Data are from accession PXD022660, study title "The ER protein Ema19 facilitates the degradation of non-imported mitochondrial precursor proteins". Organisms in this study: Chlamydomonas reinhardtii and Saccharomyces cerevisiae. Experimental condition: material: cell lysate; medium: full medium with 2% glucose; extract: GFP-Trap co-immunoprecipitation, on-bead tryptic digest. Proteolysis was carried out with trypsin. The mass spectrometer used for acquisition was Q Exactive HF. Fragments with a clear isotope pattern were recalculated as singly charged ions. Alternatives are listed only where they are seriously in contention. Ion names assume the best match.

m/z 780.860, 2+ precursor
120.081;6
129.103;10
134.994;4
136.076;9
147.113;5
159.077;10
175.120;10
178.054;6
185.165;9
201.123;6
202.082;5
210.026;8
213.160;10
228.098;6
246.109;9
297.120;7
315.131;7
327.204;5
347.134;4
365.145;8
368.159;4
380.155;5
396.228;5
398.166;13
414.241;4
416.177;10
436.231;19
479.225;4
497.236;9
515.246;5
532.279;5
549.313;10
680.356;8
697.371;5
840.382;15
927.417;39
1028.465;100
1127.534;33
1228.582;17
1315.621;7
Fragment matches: 175.120 y1 +R, 436.231 y4 +GGF, 549.313 y5 +L, 680.356 y6 +M, 840.382 y7 +C(+57.02), 927.417 y8 +S, 1028.465 y9 +T, 1127.534 y10 +V, 1228.582 y11 +T, 1315.621 y12 +S, 159.077 b2 +TG, 246.109 b3 +S, 228.098 b3-18, 315.131 b4-18, 416.177 b5-18, 515.246 b6-18, 201.123 int(TV), 120.081 imm F
Peptide candidates:
* TGSSTVTSC(+57.02)MLGGFR	confident, 99%
Calculated mass: 1559.7072 Da
Share of listed intensity explained: 69%
Bond coverage: 11 of 14
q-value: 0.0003
Protein match: GTP cyclohydrolase 1 (FOL2, P51601)
Protein positions: 212-226
Taxon: Saccharomyces cerevisiae
Neutral mass: 1559.705 Da